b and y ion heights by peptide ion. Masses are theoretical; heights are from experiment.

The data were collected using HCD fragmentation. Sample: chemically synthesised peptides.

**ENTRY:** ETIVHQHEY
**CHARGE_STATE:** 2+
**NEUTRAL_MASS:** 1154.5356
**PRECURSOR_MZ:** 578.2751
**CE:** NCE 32
Peak,mz,height,Annotation
1,182.081,299,y1
2,231.098,581,b2
3,311.124,86,y2
4,344.182,275,b3
5,357.154,464,y5^2
6,406.688,355,y6^2
7,423.217,219,b7^2
8,443.250,54,b4
9,448.183,999,y3
10,463.230,257,y7^2
11,487.738,369,b8^2
12,513.754,194,y8^2
13,576.241,309,y4
14,580.309,124,b5
15,708.367,138,b6
16,713.300,905,y5
17,812.369,527,y6
18,845.426,122,b7
19,925.453,224,y7
20,974.469,49,b8
21,1026.500,32,y8

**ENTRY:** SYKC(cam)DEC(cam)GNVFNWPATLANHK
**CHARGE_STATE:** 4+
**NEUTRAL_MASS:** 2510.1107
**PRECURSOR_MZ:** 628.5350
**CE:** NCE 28
Peak,mz,height,Annotation
1,147.113,107,y1
2,251.103,94,b2
3,379.198,33,b3
4,392.153,75,b6^2
5,398.215,40,y3
6,426.240,375,y8^2
7,469.252,86,y4
8,472.168,52,b7^2
9,519.280,200,y9^2
10,539.228,39,b4
11,557.700,145,b9^2
12,576.301,142,y10^2
13,582.336,128,y5
14,607.234,117,b10^2
15,649.836,386,y11^2
16,654.255,75,b5
17,683.383,268,y6
18,699.370,142,y12^2
19,754.421,160,y7
20,756.391,63,y13^2
21,783.298,141,b6
22,784.902,137,y14^2
23,851.473,999,y8
24,864.917,95,y15^2
25,1037.553,102,y9
26,1114.393,87,b9

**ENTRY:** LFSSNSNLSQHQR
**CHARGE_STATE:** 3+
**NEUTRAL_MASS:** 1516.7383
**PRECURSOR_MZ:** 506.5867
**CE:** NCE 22
Peak,mz,height,Annotation
1,261.160,107,b2
2,303.178,10,y2
3,348.192,10,b3
4,440.236,8,y3
5,485.247,18,y8^2
6,542.268,26,y9^2
7,585.784,73,y10^2
8,629.300,999,y11^2
9,655.327,23,y5
10,702.834,226,y12^2
11,768.411,8,y6
12,969.486,4,y8

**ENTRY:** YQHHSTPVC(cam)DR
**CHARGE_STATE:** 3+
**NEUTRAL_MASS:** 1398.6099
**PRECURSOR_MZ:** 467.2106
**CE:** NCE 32
Peak,mz,height,Annotation
1,175.119,274,y1
2,275.126,153,y4^2
3,283.627,43,b4^2
4,290.146,58,y2
5,292.129,62,b2
6,323.652,431,y5^2
7,327.143,61,b5^2
8,377.667,52,b6^2
9,429.188,146,b3
10,450.177,552,y3
11,475.728,39,b8^2
12,486.222,109,y8^2
13,549.245,344,y4
14,554.751,49,y9^2
15,566.247,68,b4
16,646.298,999,y5
17,653.279,45,b5
18,747.345,102,y6
19,754.327,55,b6
20,834.377,198,y7
21,971.436,45,y8

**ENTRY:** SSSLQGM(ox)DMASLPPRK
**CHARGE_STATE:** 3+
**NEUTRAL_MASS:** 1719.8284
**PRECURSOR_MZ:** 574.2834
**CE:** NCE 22
Peak,mz,height,Annotation
1,147.113,27,y1
2,175.071,145,b2
3,262.103,68,b3
4,375.187,99,b4
5,497.319,174,y4
6,503.246,129,b5
7,581.291,81,y10^2
8,609.802,999,y11^2
9,673.831,899,y12^2
10,730.373,264,y13^2
11,773.889,612,y14^2
12,817.405,40,y15^2